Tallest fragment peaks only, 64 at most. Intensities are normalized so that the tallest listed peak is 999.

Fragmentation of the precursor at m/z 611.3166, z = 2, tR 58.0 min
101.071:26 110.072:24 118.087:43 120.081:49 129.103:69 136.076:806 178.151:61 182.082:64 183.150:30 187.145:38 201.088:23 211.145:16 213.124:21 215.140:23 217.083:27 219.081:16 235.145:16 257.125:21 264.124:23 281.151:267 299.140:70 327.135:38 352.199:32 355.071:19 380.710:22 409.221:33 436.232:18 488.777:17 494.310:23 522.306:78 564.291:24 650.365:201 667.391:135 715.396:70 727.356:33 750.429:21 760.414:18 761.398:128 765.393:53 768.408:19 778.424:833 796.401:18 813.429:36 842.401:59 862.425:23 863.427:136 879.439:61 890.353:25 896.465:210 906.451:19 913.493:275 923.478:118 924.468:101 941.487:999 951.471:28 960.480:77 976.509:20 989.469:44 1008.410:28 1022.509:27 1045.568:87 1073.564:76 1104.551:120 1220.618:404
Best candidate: TLHGLQQYYV
Posterior probability: 99%
Chemical formula: C57H84N14O16
Calculated mass: 1220.6190 Da
Precursor mass error: -0.3 ppm
Explained intensity: 67%
Bonds covered: 8 of 9
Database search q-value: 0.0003
Order not fixed by the main ion series: T1-L2
Marked peaks: 941.487 (b8); 778.424 (b7); 136.076 (immonium Y); 913.493 (a8); 281.151 (y2); 650.365 (b6); 761.398 (b7-NH3); 1104.551 (b9); 923.478 (b8-H2O); 924.468 (b8-NH3); 522.306 (b5); 299.140 (internal-YY-CO); 118.087 (y1); 327.135 (internal-YY); 187.145 (a2); 409.221 (b4); 352.199 (b3); 101.071 (immonium Q); 110.072 (immonium H); 215.140 (b2); 494.310 (a5); 380.710 (b7-H2O^2+); 750.429 (a7); 257.125 (internal-QQ); 760.414 (b7-H2O); 436.232 (internal-HGLQ)

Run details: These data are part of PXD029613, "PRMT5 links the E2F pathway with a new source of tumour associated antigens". The sample under study is from Homo sapiens. Immunopeptidomics of HLA class I peptides from HCT116 colon cancer cells treated with the PRMT5 inhibitor T1-44 or DMSO vehicle. The aim is to find retained-intron-derived peptides presented on MHC class I after PRMT5 inhibition. Conditions of this sample: strain: HCT116; material: colon cancer cells. Digestion protocol: none (no protease). Which instrument? Orbitrap Fusion Lumos.